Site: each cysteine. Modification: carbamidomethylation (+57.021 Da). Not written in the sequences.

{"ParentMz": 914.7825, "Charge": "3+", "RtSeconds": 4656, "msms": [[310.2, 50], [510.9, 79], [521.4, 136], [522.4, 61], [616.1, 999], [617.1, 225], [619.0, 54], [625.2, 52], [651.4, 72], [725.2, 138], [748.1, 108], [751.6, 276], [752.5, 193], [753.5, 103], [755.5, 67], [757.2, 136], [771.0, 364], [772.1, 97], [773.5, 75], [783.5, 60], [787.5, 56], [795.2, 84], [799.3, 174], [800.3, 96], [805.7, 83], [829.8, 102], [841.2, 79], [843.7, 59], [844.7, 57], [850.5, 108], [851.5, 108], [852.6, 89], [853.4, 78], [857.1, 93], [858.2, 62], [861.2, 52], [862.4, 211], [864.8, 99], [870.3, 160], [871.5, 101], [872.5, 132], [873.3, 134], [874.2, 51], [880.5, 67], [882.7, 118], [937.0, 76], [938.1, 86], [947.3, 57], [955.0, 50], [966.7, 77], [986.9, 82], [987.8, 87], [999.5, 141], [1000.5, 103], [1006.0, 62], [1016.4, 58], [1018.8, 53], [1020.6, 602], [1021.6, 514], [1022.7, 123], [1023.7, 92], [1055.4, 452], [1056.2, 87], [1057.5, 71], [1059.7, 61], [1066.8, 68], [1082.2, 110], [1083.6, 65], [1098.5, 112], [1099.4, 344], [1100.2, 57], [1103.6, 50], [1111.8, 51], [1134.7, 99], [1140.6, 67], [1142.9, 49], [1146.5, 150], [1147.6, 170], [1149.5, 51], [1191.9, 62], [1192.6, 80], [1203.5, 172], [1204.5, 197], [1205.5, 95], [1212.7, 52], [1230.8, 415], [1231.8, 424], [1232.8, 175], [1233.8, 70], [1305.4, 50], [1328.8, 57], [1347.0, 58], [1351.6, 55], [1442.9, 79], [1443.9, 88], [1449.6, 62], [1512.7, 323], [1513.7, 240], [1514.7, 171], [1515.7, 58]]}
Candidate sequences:
1. SSWWSHVEM(ox)GPPDPILGVTEAFKR [very high]
Calculated mass: 2741.3272 Da
Mass error: -0.5 ppm
Observed mass: 2741.326 Da
Specificity: one end was not made by the enzyme
Residues whose order the peaks leave open: S1-W4, P12-D13, L16-G17, T19-E20, A21-R24
Fragment assignments: y9^2 (510.9); y4 (521.4); y4 M+1 (522.4); y11^2 (616.1); y6 (751.6); b13^2 (757.2); y15^2 (799.3); b14^2 (805.7); y7 (850.5); y22^3 or b23^3 (857.1); b15^2 (862.4); b7 (870.3); b7 M+1 (871.5); y16^2 (872.5); y17^2 (937.0); b17-18^2 (938.1); y18^2 (986.9); b8 (999.5); b8 M+1 (1000.5); y9 (1020.6); y19^2 (1055.4); y20^2 (1098.5); b9 (1146.5); b10 (1203.5); y11-18 (1212.7); y11 (1230.8); y13 (1442.9); y13 M+1 (1443.9); b13 (1512.7); b13 M+1 (1513.7)

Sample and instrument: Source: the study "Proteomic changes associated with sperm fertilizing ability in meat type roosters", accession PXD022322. Biological source: Gallus gallus. The sample: material: spermatozoa. Digestion: trypsin. Instrument for these spectra: LTQ Orbitrap Velos. Expect fragment mass errors of up to 0.5 m/z.